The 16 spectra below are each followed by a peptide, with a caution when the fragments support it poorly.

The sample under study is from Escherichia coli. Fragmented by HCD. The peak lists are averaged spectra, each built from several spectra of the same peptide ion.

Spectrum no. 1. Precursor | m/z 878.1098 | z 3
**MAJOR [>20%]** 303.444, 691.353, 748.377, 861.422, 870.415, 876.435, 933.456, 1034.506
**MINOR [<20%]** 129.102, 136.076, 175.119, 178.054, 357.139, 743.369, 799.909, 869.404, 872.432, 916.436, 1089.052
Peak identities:
m/z 933.456: y9
m/z 1034.506: y10
m/z 748.377: y7
m/z 691.353: y6
m/z 876.435: y8
m/z 872.432: prec-NH3^3+
m/z 916.436: y9-NH3
m/z 743.369: b14^2+
m/z 175.119: y1
m/z 799.909: b15^2+
m/z 1089.052: y20^2+
m/z 357.139: b4
Suggested sequence: GDSPVTFHKLTTSNLTGQGGTINMR - 0.90
Modified residues: none
Chemical formula: C111H182N34O38S
Explained intensity: 72%

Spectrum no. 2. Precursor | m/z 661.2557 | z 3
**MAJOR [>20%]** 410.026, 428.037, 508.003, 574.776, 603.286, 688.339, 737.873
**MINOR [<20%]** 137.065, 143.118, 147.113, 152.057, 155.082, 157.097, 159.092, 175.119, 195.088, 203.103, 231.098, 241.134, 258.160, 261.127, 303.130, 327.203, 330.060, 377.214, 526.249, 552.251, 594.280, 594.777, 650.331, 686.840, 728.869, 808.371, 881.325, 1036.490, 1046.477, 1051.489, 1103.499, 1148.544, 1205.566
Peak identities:
m/z 195.088: b2
m/z 147.113: y1
m/z 881.325: y9
Suggested sequence: GHGHDHGHEHGGEGC[Carbamidomethyl]C[Carbamidomethyl]GGK - 0.60; else something unlisted - 0.40

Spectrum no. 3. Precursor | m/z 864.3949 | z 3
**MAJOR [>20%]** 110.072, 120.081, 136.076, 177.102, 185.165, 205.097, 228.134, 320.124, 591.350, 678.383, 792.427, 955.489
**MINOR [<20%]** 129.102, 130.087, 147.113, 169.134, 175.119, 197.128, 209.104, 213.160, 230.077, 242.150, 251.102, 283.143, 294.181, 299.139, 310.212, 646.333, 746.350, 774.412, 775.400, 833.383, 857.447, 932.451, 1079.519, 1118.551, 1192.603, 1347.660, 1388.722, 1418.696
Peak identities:
m/z 136.076: immonium Y
m/z 177.102: a2
m/z 120.081: immonium F
m/z 320.124: b3
m/z 205.097: b2
m/z 591.350: y5
m/z 792.427: y7
m/z 955.489: y8
m/z 110.072: immonium H
m/z 678.383: y6
m/z 129.102: y1-H2O
m/z 294.181: y2
m/z 147.113: y1
m/z 1118.551: y9
m/z 1418.696: y13
m/z 130.087: y1-NH3
m/z 774.412: y7-H2O
m/z 1347.660: y12
m/z 775.400: y7-NH3
m/z 209.104: int. HA
m/z 299.139: int. NSP
Suggested sequence: GFDYFMGFHAAGTAYYNSPSLFK - 0.99
Modified residues: none
Chemical formula: C124H163N27O33S
Explained intensity: 69%
Protein: Uncharacterized sulfatase YdeN (ydeN, P77318)

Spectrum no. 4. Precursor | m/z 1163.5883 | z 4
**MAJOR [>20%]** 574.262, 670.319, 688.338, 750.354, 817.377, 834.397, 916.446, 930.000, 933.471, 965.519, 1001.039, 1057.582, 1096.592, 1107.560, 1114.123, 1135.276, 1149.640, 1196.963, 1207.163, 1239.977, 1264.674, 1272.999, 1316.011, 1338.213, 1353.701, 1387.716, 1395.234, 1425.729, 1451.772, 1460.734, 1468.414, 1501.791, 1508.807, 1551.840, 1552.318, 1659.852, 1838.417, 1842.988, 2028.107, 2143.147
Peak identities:
m/z 1057.582: y19^2+
m/z 1149.640: y21^2+
m/z 1207.163: y22^2+
m/z 1001.039: y18^2+
m/z 1114.123: y20^2+
m/z 1264.674: y23^2+
m/z 1468.414: y41^3+
m/z 1460.734: b41^3+
m/z 1387.716: y38^3+
m/z 750.354: y6
m/z 1338.213: y24^2+
m/z 1135.276: y31^3+
m/z 1552.318: y28^2+
m/z 817.377: b8-NH3
m/z 688.338: b7-NH3
m/z 1501.791: y27^2+
m/z 1107.560: y9
m/z 965.519: y17^2+
m/z 916.446: b9-NH3
m/z 933.471: b9
m/z 834.397: b8
m/z 930.000: y16^2+
m/z 574.262: b6-H2O
Suggested sequence: FTGANTLEVEGEN[Deamidated]GKTVIN[Deamidated]FDN[Deamidated]AIIAAGSRPIQLPFIPHEDPR - 0.85; else FTGAN[Deamidated]TLEVEGEN[Deamidated]GKTVINFDN[Deamidated]AIIAAGSRPIQLPFIPHEDPR - 0.05
These differ only in where the modification sits.
Modified residues: deamidation on N13, deamidation on N19 and deamidation on N22
Chemical formula: C207H320N54O68
Explained intensity: 60%
Protein: Dihydrolipoyl dehydrogenase (lpdA, P0A9P0)

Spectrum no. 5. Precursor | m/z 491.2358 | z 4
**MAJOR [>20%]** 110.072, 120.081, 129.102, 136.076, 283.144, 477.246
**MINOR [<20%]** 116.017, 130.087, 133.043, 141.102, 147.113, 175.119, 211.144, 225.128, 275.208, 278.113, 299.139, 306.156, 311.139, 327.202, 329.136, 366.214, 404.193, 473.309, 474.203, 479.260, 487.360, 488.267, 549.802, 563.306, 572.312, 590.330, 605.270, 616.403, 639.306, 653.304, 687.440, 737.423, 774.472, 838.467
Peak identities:
m/z 136.076: immonium Y
m/z 129.102: y1-H2O
m/z 120.081: immonium F
m/z 283.144: a2
m/z 110.072: immonium H
m/z 473.309: y4
m/z 311.139: b2
m/z 572.312: y10^2+
m/z 147.113: y1
m/z 838.467: y7
m/z 133.043: immonium C(cam)
m/z 130.087: y1-NH3
m/z 479.260: y8-H2O^2+
m/z 275.208: y2
m/z 488.267: y8^2+
m/z 327.202: int. PTK
m/z 563.306: y10-H2O^2+
m/z 278.113: int. YN
m/z 474.203: b3
m/z 737.423: y6
m/z 306.156: int. PAH
Suggested sequence: FYYNC[Carbamidomethyl]APAHTTYPTKK - 0.99
Modified residues: carbamidomethylation on C5
Chemical formula: C91H128N22O25S
Explained intensity: 72%
Protein: 4-deoxy-L-threo-5-hexosulose-uronate ketol-isomerase (kduI, Q46938)

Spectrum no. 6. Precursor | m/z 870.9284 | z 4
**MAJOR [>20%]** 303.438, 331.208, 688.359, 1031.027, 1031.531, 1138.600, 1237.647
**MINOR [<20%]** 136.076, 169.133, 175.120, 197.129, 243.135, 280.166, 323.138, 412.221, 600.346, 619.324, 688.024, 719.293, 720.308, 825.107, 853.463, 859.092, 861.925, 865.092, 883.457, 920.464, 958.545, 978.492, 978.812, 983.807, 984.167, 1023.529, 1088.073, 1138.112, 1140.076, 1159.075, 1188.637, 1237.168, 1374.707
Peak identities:
m/z 1031.531: y19^2+
m/z 688.359: y19^3+ isotope
m/z 1138.600: y21^2+
m/z 600.346: y6
m/z 688.024: y19^3+
m/z 136.076: immonium Y
m/z 1088.073: y20^2+
m/z 175.120: y1
Suggested sequence: ETQTN[Deamidated]YGVN[Deamidated]PVTLPTVN[Deamidated]IYHPDSSIHPGGLTR - 0.60; else something unlisted - 0.40

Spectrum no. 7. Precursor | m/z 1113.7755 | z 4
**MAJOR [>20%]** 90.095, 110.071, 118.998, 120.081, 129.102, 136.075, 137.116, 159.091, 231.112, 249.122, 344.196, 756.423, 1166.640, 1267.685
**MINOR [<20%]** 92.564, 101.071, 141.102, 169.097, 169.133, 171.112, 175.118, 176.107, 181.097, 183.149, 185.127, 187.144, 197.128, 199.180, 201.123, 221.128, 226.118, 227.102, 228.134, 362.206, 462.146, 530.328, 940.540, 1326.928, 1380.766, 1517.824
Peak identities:
m/z 344.196: b3-H2O
m/z 231.112: b2-H2O
m/z 120.081: immonium F
m/z 1166.640: y10
m/z 110.071: immonium H
m/z 756.423: y6
m/z 249.122: b2
m/z 1267.685: y11
m/z 175.118: y1
m/z 362.206: b3
m/z 221.128: a2
m/z 1380.766: y12
m/z 171.112: int. LG
m/z 530.328: y4
m/z 1517.824: y13
m/z 185.127: int. AI
m/z 227.102: int. PE
m/z 940.540: y8
Suggested sequence: FTLLPTC[Carbamidomethyl]C[Carbamidomethyl]LGNCDKGPNMMIDEDTHAHLTPEAIPELLER - 0.90
Modified residues: carbamidomethylation on C7 and carbamidomethylation on C8
Chemical formula: C190H303N51O62S5
Explained intensity: 64%
Protein: NADH-quinone oxidoreductase subunit E (nuoE, P0AFD1)

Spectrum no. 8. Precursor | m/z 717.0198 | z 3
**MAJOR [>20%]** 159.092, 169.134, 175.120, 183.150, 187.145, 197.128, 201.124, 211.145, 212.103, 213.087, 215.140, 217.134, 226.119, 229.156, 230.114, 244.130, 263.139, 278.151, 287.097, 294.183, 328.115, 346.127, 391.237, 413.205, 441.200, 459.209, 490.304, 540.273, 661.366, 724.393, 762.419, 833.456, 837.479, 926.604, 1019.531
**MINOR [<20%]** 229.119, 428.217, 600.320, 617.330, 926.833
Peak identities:
m/z 833.456: y8
m/z 159.092: immonium W
m/z 762.419: y7
m/z 490.304: y4
m/z 230.114: int. ATG
m/z 1019.531: y9
m/z 661.366: y6
m/z 213.087: b2-H2O
m/z 197.128: y3^2+
m/z 328.115: b3-H2O
m/z 294.183: y2
m/z 346.127: b3
m/z 441.200: b4-H2O
m/z 540.273: b5-H2O
m/z 459.209: b4
m/z 212.103: int. ATG-H2O
Suggested sequence: ETDLVTIGN[Deamidated]DAWATGNPVFK - 0.90
Modified residues: deamidation on N9
Chemical formula: C96H145N23O33
Explained intensity: 44%
Protein: D-alanyl-D-alanine carboxypeptidase DacA (dacA, P0AEB2)

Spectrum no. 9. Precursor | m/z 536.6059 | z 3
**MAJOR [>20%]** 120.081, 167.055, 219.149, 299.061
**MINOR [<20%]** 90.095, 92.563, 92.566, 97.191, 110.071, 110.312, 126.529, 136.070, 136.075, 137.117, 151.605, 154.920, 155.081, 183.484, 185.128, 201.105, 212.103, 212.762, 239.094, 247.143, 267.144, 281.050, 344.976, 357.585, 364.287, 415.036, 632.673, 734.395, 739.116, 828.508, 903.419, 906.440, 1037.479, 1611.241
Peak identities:
m/z 120.081: immonium F
m/z 219.149: a2
m/z 906.440: y9
m/z 212.103: int. GGP
m/z 247.143: b2
m/z 734.395: y7
m/z 1037.479: y10
Suggested sequence: FVIGGPMGDCGLTGRK - 0.90
Modified residues: none
Chemical formula: C69H114N20O20S2
Explained intensity: 39%
Protein: S-adenosylmethionine synthase (metK, P0A817)

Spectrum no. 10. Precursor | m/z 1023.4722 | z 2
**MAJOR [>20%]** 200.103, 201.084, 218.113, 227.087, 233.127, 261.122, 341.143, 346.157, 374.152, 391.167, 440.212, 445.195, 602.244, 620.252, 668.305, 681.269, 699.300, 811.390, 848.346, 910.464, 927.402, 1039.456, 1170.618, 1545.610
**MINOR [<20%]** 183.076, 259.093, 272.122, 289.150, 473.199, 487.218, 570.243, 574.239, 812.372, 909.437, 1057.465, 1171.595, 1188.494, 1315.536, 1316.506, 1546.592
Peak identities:
m/z 200.103: y2-H2O
m/z 201.084: y2-NH3
m/z 218.113: y2
m/z 668.305: int. PMPENV
m/z 341.143: int. PEN
m/z 620.252: b5
m/z 440.212: int. PENV
m/z 602.244: b5-H2O
m/z 699.300: b6-H2O
m/z 848.346: b7
m/z 1545.610: b13
m/z 927.402: b8-H2O
m/z 1546.592: b13 isotope
m/z 289.150: y3
m/z 473.199: b4-H2O
m/z 487.218: int. PYEP
m/z 272.122: y3-NH3
m/z 1188.494: b10
Suggested sequence: ETPYEPMPENVEEIVAQA - 0.90
Modified residues: none
Chemical formula: C89H136N20O33S
Explained intensity: 48%
Protein: Peptide transporter CstA (cstA, P15078)

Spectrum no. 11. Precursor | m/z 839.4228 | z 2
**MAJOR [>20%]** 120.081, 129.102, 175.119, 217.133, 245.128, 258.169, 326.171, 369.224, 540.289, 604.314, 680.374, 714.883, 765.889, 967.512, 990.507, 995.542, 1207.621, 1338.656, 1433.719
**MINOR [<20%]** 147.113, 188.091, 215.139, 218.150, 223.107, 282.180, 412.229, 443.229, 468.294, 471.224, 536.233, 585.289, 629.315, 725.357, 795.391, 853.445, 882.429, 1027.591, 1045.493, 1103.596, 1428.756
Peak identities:
m/z 765.889: y14^2+
m/z 1433.719: y13
m/z 217.133: a2
m/z 1207.621: y11
m/z 245.128: b2
m/z 120.081: immonium F
m/z 995.542: y9
m/z 604.314: y11^2+
m/z 129.102: y1-H2O
m/z 471.224: b4
m/z 536.233: int. PPEPN[Deamidated]
m/z 443.229: a4
m/z 147.113: y1
m/z 412.229: y4
m/z 218.150: y2
Suggested sequence: FPPEPN[Deamidated]GYLHIGHAK - 0.99
Modified residues: deamidation on N6
Chemical formula: C79H112N20O21
Explained intensity: 52%
Protein: Glutamine--tRNA ligase (glnS, P00962)

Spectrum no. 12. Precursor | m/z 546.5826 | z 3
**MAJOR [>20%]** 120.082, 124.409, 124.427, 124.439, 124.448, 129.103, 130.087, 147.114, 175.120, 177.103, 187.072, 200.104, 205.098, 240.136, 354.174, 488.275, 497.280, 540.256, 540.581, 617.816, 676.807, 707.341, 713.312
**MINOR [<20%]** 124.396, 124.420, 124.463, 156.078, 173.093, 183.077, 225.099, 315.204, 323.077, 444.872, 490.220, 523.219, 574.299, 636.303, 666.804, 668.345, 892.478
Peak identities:
m/z 177.103: a2
m/z 120.082: immonium F
m/z 540.581: prec-H2O^3+
m/z 205.098: b2
m/z 444.872: y12^3+
m/z 225.099: y2-H2O
m/z 666.804: y12^2+
m/z 490.220: b5
Suggested sequence: GFTPSRPGHLH[Phospho]GAHS - 0.60; else something unlisted - 0.40

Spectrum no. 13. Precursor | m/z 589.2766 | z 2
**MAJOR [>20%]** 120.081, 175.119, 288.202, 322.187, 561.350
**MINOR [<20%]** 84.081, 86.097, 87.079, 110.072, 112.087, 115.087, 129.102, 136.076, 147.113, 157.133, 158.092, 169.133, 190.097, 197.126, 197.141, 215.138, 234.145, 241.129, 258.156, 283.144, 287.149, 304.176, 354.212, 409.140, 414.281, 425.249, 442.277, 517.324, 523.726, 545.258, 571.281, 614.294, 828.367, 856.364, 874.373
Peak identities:
m/z 322.187: y2
m/z 120.081: immonium F
m/z 175.119: y1
m/z 856.364: b6
m/z 136.076: immonium Y
m/z 287.149: b2-NH3
m/z 158.092: y1-NH3
m/z 874.373: y6
m/z 112.087: immonium R-NH3
m/z 828.367: a6
m/z 304.176: b2
m/z 614.294: y4
Suggested sequence: FREMYEFR - 0.99
Modified residues: none
Chemical formula: C54H76N14O14S
Explained intensity: 35%
Protein: Sulfate adenylyltransferase subunit 2 (cysD, P21156)

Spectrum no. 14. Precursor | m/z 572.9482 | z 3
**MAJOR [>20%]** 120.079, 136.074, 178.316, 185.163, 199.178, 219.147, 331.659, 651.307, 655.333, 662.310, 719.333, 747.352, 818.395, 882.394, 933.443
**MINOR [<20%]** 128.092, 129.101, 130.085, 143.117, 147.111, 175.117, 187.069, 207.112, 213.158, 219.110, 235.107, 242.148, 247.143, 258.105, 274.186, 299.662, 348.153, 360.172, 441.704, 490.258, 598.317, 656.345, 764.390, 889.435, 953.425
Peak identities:
m/z 136.074: immonium Y
m/z 719.333: y7
m/z 120.079: immonium F
m/z 662.310: y6
m/z 219.147: a2
m/z 331.659: y6^2+
m/z 655.333: y7-CH4SO
m/z 882.394: y8
m/z 651.307: b6
m/z 818.395: y8-CH4SO
m/z 598.317: y6-CH4SO
m/z 129.101: y1-H2O
m/z 953.425: y9
m/z 247.143: b2
m/z 889.435: y9-CH4SO
m/z 147.111: y1
m/z 219.110: int. FA
m/z 360.172: y7^2+
m/z 207.112: int. AY-CO
m/z 656.345: y7-CH4SO isotope
m/z 764.390: b7
m/z 348.153: int. FAE
m/z 441.704: y8^2+
m/z 299.662: y6-CH4SO^2+
m/z 187.069: int. EG
m/z 235.107: int. AY
m/z 130.085: y1-NH3
m/z 258.105: int. AEG
m/z 242.148: int. GIA
Suggested sequence: FVFAEGIAYGPEM[Oxidation]AAK - 0.90
Modified residues: oxidation on M13
Chemical formula: C80H117N17O23S
Explained intensity: 72%
Protein: FMN-dependent NADH:quinone oxidoreductase (azoR, P41407)

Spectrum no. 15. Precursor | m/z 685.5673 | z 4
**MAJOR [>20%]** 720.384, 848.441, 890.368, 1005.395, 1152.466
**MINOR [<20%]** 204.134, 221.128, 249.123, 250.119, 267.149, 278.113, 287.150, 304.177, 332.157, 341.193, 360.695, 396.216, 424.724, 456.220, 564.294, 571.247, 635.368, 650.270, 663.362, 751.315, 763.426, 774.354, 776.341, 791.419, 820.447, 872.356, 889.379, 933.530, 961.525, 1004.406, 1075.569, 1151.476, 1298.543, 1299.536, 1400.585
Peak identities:
m/z 848.441: b8
m/z 720.384: b6
m/z 1152.466: y10
m/z 890.368: y8
m/z 1005.395: y9
m/z 791.419: b7
m/z 341.193: y3
m/z 250.119: int. NY-CO
m/z 961.525: b9
m/z 564.294: b4
m/z 933.530: a9
m/z 221.128: int. TF-CO
m/z 1299.536: y11
m/z 663.362: b5
m/z 1075.569: b10
m/z 820.447: a8
m/z 278.113: int. NY
m/z 571.247: y5
m/z 287.150: b2-NH3
m/z 763.426: a7
m/z 456.220: y4
m/z 1400.585: y12
m/z 424.724: b8^2+
m/z 304.177: b2
m/z 751.315: y13^2+
m/z 204.134: y2
m/z 249.123: int. TF
m/z 396.216: b7^2+
m/z 635.368: a5
m/z 650.270: y11^2+
m/z 872.356: y8-H2O
m/z 360.695: b6^2+
Suggested sequence: FRPYVGAGINYTTFFDN[Deamidated]GFN[Deamidated]DHGK - 0.99
Modified residues: deamidation on N17 and deamidation on N20
Chemical formula: C127H171N31O38
Explained intensity: 84%
Protein: Outer membrane protein W (ompW, P0A915)

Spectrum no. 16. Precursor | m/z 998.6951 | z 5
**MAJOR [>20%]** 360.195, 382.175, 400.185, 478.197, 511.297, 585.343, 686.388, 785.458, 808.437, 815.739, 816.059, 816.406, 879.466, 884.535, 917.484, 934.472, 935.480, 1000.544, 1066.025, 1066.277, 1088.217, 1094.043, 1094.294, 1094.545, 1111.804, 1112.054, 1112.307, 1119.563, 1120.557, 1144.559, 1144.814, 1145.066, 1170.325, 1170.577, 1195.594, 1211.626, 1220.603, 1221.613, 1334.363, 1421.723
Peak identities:
m/z 785.458: y7
m/z 1112.054: b22-NH3^2+
m/z 884.535: y8
m/z 1120.557: b22^2+
m/z 686.388: y6
m/z 917.484: y25^3+
m/z 400.185: int. AAEQ
m/z 511.297: y9^2+
m/z 585.343: y5
Suggested sequence: GATTMAGGKC[Carbamidomethyl]TQAALALAELC[Carbamidomethyl]YN[Deamidated]TLLEEGEKAMLAAEQHVVTPALER - 0.55; else something unlisted - 0.45